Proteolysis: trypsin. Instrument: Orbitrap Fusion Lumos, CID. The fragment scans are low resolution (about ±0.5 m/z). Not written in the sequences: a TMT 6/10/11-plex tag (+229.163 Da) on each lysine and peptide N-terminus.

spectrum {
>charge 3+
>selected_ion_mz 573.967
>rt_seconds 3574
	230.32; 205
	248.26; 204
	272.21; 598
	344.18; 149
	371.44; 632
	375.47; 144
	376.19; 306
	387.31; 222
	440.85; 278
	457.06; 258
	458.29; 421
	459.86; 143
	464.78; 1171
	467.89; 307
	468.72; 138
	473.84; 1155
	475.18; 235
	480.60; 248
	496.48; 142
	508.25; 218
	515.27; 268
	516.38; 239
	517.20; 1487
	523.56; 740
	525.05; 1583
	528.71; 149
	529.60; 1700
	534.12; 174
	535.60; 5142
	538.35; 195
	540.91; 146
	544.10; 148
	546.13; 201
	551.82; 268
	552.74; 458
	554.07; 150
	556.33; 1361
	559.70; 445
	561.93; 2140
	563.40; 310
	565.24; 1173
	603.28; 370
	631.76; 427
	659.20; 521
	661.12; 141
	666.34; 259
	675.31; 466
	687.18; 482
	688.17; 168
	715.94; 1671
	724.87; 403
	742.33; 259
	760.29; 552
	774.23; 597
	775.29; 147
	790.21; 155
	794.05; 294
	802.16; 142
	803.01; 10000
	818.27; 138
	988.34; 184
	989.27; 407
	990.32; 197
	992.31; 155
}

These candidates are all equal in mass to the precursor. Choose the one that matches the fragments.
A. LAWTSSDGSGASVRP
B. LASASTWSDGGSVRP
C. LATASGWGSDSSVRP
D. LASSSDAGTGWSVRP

B
How many b and y ions does each candidate match? 6 for A, 12 for B, 7 for C and 8 for D.

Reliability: 0.99
Identified fragments: y2 at 272.21, y4 at 458.29, b7-H2O^2 at 464.78, b7^2 at 473.84, y9^2 at 480.60, y5 at 515.27, b8^2 at 517.20, b10^2 at 603.28, b11^2 at 631.76, b5 at 659.20, b12^2 at 675.31, y7 at 687.18, y7 isotope at 688.17, b13-H2O^2 at 715.94, b13^2 at 724.87, b6-H2O at 742.33, b6 at 760.29, y8 at 774.23, y8 isotope at 775.29, b14^2 at 803.01